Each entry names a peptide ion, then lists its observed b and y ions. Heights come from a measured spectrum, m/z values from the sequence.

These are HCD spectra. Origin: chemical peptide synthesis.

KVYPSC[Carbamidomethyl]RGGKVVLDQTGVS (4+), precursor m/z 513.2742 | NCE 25
• 106.05: 925 <y1>
• 205.12: 59 <y2>
• 228.17: 26 <b2>
• 391.23: 52 <b3>
• 520.62: 56 <b14^3>
• 563.30: 66 <b15^3>
• 567.30: 58 <b10^2>
• 596.99: 107 <b16^3>
• 615.99: 999 <b17^3>
• 641.33: 28 <y18^3>
• 649.02: 583 <b18^3>
• 666.37: 37 <b12^2>
• 722.91: 37 <b13^2>
• 780.42: 41 <b14^2>
• 844.45: 46 <b15^2>
• 894.97: 40 <b16^2>
• 923.49: 325 <b17^2>

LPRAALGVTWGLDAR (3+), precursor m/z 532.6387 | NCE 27
• 175.12: 18 <y1>
• 181.10: 5 <y3^2>
• 211.14: 11 <b2>
• 246.16: 249 <y2>
• 255.16: 3 <b5^2>
• 311.71: 5 <b6^2>
• 340.22: 28 <b7^2>
• 359.19: 133 <y6^2>
• 361.18: 82 <y3>
• 367.25: 6 <b3>
• 389.75: 52 <b8^2>
• 409.71: 129 <y7^2>
• 440.27: 146 <b9^2>
• 459.25: 3 <y8^2>
• 474.27: 127 <y4>
• 509.32: 43 <b5>
• 531.29: 999 <y5>
• 561.82: 22 <b11^2>
• 618.37: 3 <b12^2>
• 622.40: 66 <b6>
• 675.88: 4 <b13^2>
• 679.42: 332 <b7>
• 693.39: 4 <y13^2>
• 717.37: 524 <y6>
• 741.91: 18 <y14^2>
• 778.49: 451 <b8>
• 818.42: 276 <y7>
• 879.54: 312 <b9>
• 917.48: 7 <y8>
• 974.51: 14 <y9>
• 1065.62: 4 <b10>
• 1122.64: 9 <b11>

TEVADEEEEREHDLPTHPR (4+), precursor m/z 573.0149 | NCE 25
• 231.10: 347 <b2>
• 272.17: 14 <y2>
• 304.17: 50 <y5^2>
• 330.17: 52 <b3>
• 360.71: 42 <y6^2>
• 401.20: 17 <b4>
• 505.91: 16 <y12^3>
• 548.93: 26 <y13^3>
• 551.28: 31 <y9^2>
• 561.58: 21 <b14^3>
• 591.94: 50 <y14^3>
• 607.33: 95 <y5>
• 629.33: 14 <y10^2>
• 630.29: 124 <y15^3>
• 653.96: 435 <y16^3>
• 686.99: 999 <y17^3>
• 720.42: 25 <y6>
• 730.00: 78 <y18^3>
• 785.32: 47 <b13^2>
• 835.44: 20 <y7>
• 841.86: 29 <b14^2>
• 944.92: 33 <y15^2>
• 980.44: 26 <y16^2>